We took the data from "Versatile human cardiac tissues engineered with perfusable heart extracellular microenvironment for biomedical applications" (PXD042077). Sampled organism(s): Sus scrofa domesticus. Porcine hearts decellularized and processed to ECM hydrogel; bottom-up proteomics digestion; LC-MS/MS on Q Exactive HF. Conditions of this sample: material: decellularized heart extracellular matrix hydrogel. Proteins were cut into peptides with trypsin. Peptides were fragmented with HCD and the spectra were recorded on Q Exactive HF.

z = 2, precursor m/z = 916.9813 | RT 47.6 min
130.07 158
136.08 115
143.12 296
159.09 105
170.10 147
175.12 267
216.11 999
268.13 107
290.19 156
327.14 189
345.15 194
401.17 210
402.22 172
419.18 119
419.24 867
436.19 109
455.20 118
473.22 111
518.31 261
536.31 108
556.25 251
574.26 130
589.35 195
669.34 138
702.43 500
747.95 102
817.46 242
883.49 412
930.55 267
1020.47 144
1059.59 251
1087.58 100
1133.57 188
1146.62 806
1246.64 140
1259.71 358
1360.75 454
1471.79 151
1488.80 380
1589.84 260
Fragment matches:
m/z 175.12: y1 +R
m/z 419.24: y3 +PF
m/z 518.31: y4 +V
m/z 589.35: y5 +A
m/z 702.43: y6 +L
m/z 817.46: y7 +D
m/z 930.55: y8 +L
m/z 1059.59: y9 +E
m/z 1146.62: y10 +S
m/z 1259.71: y11 +L
m/z 1360.75: y12 +T
m/z 1488.80: y13 +Q
m/z 1589.84: y14 +T
m/z 345.15: b2 +[+57.0215]-WT
m/z 473.22: b3 +Q
m/z 574.26: b4 +T
m/z 402.22: y3-NH3
m/z 1471.79: y13-NH3
m/z 327.14: b2-H2O
m/z 455.20: b3-H2O
m/z 556.25: b4-H2O
m/z 669.34: b5-H2O
m/z 216.11: a1
m/z 159.09: imm W
Best match: [+57.0215]-WTQTLSELDLAVPFR
ID confidence: 0.85
Alternative assignments: other (confidence 0.15)
Mods: carbamidomethylation on the N-terminus
Chemical formula: C84H129N21O25
Precursor error: +0.7 ppm
Source protein: Nuclear migration protein nudC (NUDC, A0A4X1UR50)
Position in protein: 252-266
Observed mass: 1831.948 Da
Residues whose order the peaks leave open: P13-F14